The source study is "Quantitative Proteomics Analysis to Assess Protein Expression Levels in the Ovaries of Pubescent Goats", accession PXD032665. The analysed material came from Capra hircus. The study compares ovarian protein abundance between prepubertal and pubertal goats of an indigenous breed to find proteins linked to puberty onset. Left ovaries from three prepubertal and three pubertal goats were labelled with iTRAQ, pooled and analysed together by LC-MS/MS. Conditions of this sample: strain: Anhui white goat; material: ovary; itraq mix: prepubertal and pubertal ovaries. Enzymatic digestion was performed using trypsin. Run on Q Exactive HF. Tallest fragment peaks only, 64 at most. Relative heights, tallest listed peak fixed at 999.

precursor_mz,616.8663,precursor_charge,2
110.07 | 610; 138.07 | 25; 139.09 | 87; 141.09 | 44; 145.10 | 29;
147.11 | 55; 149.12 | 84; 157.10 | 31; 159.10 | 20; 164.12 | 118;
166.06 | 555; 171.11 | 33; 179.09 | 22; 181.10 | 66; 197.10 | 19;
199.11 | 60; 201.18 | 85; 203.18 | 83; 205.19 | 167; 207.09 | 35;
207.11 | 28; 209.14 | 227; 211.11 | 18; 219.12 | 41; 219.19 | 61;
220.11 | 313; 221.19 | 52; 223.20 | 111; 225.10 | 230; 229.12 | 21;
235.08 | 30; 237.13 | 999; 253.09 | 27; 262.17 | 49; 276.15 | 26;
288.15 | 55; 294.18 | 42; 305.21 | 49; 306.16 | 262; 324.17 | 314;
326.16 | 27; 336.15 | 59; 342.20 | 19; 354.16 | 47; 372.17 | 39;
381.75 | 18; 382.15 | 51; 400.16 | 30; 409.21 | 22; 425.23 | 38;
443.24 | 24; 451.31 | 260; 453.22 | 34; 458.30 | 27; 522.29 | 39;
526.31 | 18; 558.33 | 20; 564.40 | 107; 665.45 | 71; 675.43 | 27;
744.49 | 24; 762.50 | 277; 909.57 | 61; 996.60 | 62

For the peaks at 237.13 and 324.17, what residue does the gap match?
The gap equals 87.04 and corresponds to serine (S), which has a residue mass of 87.03.

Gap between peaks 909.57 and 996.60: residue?
The gap is 87.03, which matches serine (S), residue mass 87.03.

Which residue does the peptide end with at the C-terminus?
Lysine, K.

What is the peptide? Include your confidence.
1. VHSFPTLK(itraq8) (0.99)

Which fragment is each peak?
110.07 = imm. H, 171.11 = int(PT-CO), 181.10 = int(PT-H2O), 197.10 = int(HS-CO), 199.11 = int(PT), 207.09 = int(HS-H2O), 209.14 = a2, 219.12 = b2-H2O, 225.10 = int(HS), 237.13 = b2, 306.16 = b3-H2O, 324.17 = b3, 326.16 = b6-H2O++, 354.16 = int(HSF-H2O), 372.17 = int(HSF), 381.75 = y4++, 451.31 = y1, 453.22 = b4-H2O, 558.33 = y7-H2O++, 564.40 = y2, 665.45 = y3, 744.49 = y4-H2O, 762.50 = y4, 909.57 = y5, 996.60 = y6

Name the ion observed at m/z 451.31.
Ion: y1. m/z: 451.31. Corresponds to the last residue (K), charge 1+.

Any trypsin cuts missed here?
The peptide contains none.